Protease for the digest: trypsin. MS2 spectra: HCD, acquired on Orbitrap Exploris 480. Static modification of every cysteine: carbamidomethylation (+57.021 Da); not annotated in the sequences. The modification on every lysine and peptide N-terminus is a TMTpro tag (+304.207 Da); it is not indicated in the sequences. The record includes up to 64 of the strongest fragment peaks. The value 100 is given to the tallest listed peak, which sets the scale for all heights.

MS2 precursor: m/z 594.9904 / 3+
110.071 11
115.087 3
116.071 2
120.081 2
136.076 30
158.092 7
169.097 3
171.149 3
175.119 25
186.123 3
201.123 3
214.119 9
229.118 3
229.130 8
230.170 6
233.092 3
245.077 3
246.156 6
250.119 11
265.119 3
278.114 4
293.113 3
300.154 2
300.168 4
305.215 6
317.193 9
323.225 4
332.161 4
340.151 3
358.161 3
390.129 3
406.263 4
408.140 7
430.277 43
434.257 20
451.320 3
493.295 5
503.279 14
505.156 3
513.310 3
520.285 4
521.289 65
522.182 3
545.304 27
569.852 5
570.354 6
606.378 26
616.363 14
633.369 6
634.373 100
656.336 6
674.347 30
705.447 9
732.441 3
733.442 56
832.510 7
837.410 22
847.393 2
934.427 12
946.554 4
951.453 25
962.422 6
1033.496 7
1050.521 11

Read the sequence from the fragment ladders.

Precursor (3+) at m/z 594.9904: neutral mass 1781.949 Da.

Starting from water plus a proton (19.018), the y series reads from the C-terminus:
y1 175.119: +156.101 = R
y2 246.156: +71.037 = A
y3 317.193: +71.037 = A
y4 430.277: +113.084 = L/I
y5 545.304: +115.027 = D
y6 674.347: +129.043 = E
y7 837.410: +163.063 = Y
y8 951.453: +114.043 = N
y9 1050.521: +99.068 = V
Beyond the last y ion, up to the whole peptide (MH+): 732.44 = an open gap

Series: b; read from: N-terminus; start: a proton (1.007):
b1 434.257: +433.250 = E with the terminal +304.21
b2 521.289: +87.032 = S
b3 634.373: +113.084 = L/I
b4 733.442: +99.069 = V
b5 832.510: +99.068 = V
b6 946.554: +114.044 = N

Match = ESLVVNYEDLAAR, mass (calc.) = 1781.948 Da. The masses do not tell L from I, so that choice is not read from the ladders.

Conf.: firm, 99%
Identified fragments: 136.076 -> immonium Y, 158.092 -> y1-NH3, 175.119 -> y1, 186.123 -> int. VN-CO, 201.123 -> int. SL, 214.119 -> int. VN, 229.118 -> int. DL, 229.130 -> y2-NH3, 245.077 -> int. ED, 246.156 -> y2, 250.119 -> int. NY-CO, 265.119 -> int. YE-CO, 278.114 -> int. NY, 293.113 -> int. YE, 300.154 -> int. DLA, 300.168 -> y3-NH3, 305.215 -> intact tag, 317.193 -> y3, 340.151 -> int. EDL-H2O, 358.161 -> int. EDL, 390.129 -> int. YED-H2O, 406.263 -> a1, 408.140 -> int. YED, 430.277 -> y4, 434.257 -> b1, 493.295 -> a2, 503.279 -> b2-H2O, 521.289 -> b2, 522.182 -> int. NYED, 545.304 -> y5, 606.378 -> a3, 616.363 -> b3-H2O, 634.373 -> b3, 656.336 -> y6-H2O, 674.347 -> y6, 705.447 -> a4, 733.442 -> b4, 832.510 -> b5, 837.410 -> y7, 934.427 -> y8-NH3, 946.554 -> b6, 951.453 -> y8, 1033.496 -> y9-NH3, 1050.521 -> y9